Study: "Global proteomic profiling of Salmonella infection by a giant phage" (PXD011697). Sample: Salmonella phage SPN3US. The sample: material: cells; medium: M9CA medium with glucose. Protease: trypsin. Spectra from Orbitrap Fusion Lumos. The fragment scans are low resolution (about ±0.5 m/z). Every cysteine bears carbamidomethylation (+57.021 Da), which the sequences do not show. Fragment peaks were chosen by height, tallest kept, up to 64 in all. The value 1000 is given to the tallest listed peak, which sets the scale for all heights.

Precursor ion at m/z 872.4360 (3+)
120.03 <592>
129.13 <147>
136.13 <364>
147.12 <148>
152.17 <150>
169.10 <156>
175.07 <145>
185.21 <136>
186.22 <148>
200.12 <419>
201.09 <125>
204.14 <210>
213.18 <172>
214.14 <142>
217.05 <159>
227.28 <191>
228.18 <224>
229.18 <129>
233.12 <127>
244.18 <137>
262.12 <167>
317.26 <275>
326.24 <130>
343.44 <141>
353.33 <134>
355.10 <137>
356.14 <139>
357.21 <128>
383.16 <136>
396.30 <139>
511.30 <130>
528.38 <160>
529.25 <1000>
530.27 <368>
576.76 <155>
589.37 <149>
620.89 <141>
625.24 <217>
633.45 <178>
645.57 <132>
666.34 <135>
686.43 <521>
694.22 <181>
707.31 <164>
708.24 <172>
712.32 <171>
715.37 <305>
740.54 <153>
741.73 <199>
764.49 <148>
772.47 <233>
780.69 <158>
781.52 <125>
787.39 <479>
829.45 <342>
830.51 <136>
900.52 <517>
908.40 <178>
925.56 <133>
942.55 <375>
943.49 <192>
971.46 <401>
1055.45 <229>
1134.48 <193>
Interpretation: NIMEAHGLTNANFM[+15.9949]IINSVPDLGK
Probability: 0.70
Alternatives: NIM[+15.9949]EAHGLTNANFMIINSVPDLGK, 0.25
Localization is not certain.
Protein match: Uncharacterized protein (SPN3US_0022, G5DEB5); Protein positions: 150-173
Fragment assignments, assuming the first:
120.03 <592> = imm. F
129.13 <147> = y1-H2O
136.13 <364> = n/a
147.12 <148> = y1
152.17 <150> = n/a
169.10 <156> = n/a
175.07 <145> = n/a
185.21 <136> = n/a
186.22 <148> = n/a
200.12 <419> = a2
201.09 <125> = n/a
204.14 <210> = y2
213.18 <172> = n/a
214.14 <142> = n/a
217.05 <159> = n/a
227.28 <191> = n/a
228.18 <224> = b2
229.18 <129> = n/a
233.12 <127> = n/a
244.18 <137> = n/a
262.12 <167> = n/a
317.26 <275> = y3
326.24 <130> = n/a
343.44 <141> = n/a
353.33 <134> = n/a
355.10 <137> = n/a
356.14 <139> = n/a
357.21 <128> = n/a
383.16 <136> = n/a
396.30 <139> = n/a
511.30 <130> = y5-H2O
528.38 <160> = y10++
529.25 <1000> = y5
530.27 <368> = y5 iso1
576.76 <155> = b11++
589.37 <149> = n/a
620.89 <141> = n/a
625.24 <217> = n/a
633.45 <178> = n/a
645.57 <132> = n/a
666.34 <135> = n/a
686.43 <521> = y19+++
694.22 <181> = n/a
707.31 <164> = b13++
708.24 <172> = n/a
712.32 <171> = n/a
715.37 <305> = y7
740.54 <153> = n/a
741.73 <199> = n/a
764.49 <148> = n/a
772.47 <233> = n/a
780.69 <158> = n/a
781.52 <125> = n/a
787.39 <479> = n/a
829.45 <342> = y8
830.51 <136> = y8 iso1
900.52 <517> = n/a
908.40 <178> = n/a
925.56 <133> = y9-NH3
942.55 <375> = y9
943.49 <192> = y9 iso1
971.46 <401> = n/a
1055.45 <229> = n/a
1134.48 <193> = n/a